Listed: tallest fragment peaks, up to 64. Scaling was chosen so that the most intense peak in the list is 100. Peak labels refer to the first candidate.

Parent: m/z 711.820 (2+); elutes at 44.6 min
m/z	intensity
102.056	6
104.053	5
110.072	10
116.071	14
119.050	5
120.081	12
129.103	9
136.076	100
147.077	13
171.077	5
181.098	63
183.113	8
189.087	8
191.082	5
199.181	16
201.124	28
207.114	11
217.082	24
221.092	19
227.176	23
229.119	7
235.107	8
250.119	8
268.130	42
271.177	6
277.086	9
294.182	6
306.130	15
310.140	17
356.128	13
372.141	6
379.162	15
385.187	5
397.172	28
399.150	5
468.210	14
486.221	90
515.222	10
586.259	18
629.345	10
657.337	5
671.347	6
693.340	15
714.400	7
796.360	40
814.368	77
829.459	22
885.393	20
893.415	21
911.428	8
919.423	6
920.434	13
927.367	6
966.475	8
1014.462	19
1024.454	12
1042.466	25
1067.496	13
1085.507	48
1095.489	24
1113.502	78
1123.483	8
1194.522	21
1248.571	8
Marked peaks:
mz,ion
102.056,a1
104.053,immonium M
136.076,immonium Y
147.077,y2
201.124,a2
207.114,internal AY-CO
221.092,internal YG
229.119,b2
235.107,internal AY
310.140,y3
796.360,b8-H2O
814.368,b8
893.415,b9-H2O
911.428,b9
1024.454,b10-H2O
1042.466,b10
1085.507,a11
1095.489,b11-H2O
1113.502,b11
1123.483,y11
1194.522,y12
Candidate peptides: {"EVAGGREDPMAYGA": "99%"}
Intensity explained: 47%; Bonds covered: 7 of 13; Protein match: Ameloblastin (AMBN, Q9NP70); Position in protein: 264-277; Order not shown by the fragments: E1-V2, G4-D8, G13-A14

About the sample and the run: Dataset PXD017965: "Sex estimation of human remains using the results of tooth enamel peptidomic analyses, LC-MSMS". This sample is of Homo sapiens origin. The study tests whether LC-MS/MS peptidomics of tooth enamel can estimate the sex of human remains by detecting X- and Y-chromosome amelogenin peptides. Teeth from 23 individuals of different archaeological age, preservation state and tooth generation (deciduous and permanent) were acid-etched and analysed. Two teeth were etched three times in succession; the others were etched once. Sample conditions: material: tooth enamel (archaeological remains). Peptides analyzed as is, no protease digest. The experiment used Q Exactive as its mass spectrometer.